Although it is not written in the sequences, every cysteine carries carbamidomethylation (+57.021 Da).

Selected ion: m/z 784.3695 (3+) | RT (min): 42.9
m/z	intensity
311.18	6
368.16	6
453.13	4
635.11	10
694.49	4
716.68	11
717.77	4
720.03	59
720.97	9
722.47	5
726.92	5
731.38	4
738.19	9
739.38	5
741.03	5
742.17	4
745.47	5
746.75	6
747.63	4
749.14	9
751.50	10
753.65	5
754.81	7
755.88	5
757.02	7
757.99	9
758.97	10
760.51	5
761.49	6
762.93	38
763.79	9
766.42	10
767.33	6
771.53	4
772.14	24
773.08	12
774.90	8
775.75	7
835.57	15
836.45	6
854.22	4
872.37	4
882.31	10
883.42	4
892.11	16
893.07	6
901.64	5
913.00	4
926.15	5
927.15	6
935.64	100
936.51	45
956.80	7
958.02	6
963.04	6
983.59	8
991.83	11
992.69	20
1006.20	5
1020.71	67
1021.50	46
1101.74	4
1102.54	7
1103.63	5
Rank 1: M[Oxidation]YGISLCQAILDETKGDYEK as its M+1 isotope 0.65; none of these 0.35
Observed mass: 2350.087 Da (M+1 peak)
Fragment matches:
311.18	6	b2
368.16	6	b3
453.13	4	?
635.11	10	?
694.49	4	?
716.68	11	?
717.77	4	?
720.03	59	?
720.97	9	?
722.47	5	?
726.92	5	?
731.38	4	?
738.19	9	?
739.38	5	?
741.03	5	?
742.17	4	?
745.47	5	?
746.75	6	?
747.63	4	?
749.14	9	?
751.50	10	?
753.65	5	?
754.81	7	?
755.88	5	?
757.02	7	?
757.99	9	?
758.97	10	?
760.51	5	?
761.49	6	?
762.93	38	?
763.79	9	?
766.42	10	?
767.33	6	?
771.53	4	?
772.14	24	?
773.08	12	?
774.90	8	?
775.75	7	?
835.57	15	y14++
836.45	6	?
854.22	4	?
872.37	4	?
882.31	10	?
883.42	4	?
892.11	16	y15++
893.07	6	?
901.64	5	?
913.00	4	?
926.15	5	?
927.15	6	?
935.64	100	y16++
936.51	45	?
956.80	7	?
958.02	6	?
963.04	6	?
983.59	8	?
991.83	11	y17++
992.69	20	?
1006.20	5	?
1020.71	67	y18++
1021.50	46	?
1101.74	4	?
1102.54	7	?
1103.63	5	?

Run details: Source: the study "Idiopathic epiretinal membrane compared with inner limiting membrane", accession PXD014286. The specimen is from Homo sapiens. Sample details: material: epiretinal membrane; clinical group: idiopathic epiretinal membrane. Proteolysis: trypsin. The instrument in this experiment was Orbitrap Fusion; ions were fragmented by CID. Fragment masses are of low resolution, good to about 0.5 m/z.